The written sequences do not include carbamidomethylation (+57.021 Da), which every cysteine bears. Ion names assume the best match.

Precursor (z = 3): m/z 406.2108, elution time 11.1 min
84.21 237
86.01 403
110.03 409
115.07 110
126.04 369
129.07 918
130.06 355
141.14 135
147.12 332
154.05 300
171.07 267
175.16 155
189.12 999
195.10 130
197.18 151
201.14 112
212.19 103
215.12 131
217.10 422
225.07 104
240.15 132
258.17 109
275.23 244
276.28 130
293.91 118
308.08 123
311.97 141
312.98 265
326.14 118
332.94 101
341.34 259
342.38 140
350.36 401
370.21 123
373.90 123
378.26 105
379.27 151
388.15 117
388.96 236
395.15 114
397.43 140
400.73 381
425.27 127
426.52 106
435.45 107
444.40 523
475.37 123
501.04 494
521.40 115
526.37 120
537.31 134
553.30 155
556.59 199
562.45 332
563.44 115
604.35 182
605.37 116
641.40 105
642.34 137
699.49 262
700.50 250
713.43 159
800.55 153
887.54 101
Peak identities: 86.01 immonium L/I, 110.03 immonium H, 129.07 y1-H2O, 147.12 y1, 189.12 a2, 217.10 b2, 258.17 y2-NH3, 275.23 y2, 350.36 y6++, 400.73 y7++, 444.40 y8++, 475.37 y4, 501.04 y9++, 562.45 y5, 563.44 y5 isotope, 699.49 y6, 800.55 y7, 887.54 y8
Candidates:
1. SELSTHSAEKK: very strong, 99%
Modifications: none; Calculated mass: 1215.6095 Da; Precursor error: +0.9 ppm; Share of listed intensity explained: 48%; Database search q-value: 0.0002; Source protein: Uncharacterized protein (TGME49_230850, A0A125YFA7); Position in protein: 378-388; Taxon: Toxoplasma gondii; Observed mass: 1215.611 Da

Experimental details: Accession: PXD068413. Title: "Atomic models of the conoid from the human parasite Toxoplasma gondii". In terms of species, the sample is from Toxoplasma gondii. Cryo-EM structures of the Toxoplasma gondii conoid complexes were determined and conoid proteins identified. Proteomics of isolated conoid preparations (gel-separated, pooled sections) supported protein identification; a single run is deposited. The protein sample was treated with trypsin for digestion. Note that the instrument was Orbitrap Eclipse. Low-resolution MS/MS; allow 0.5 m/z on fragment masses.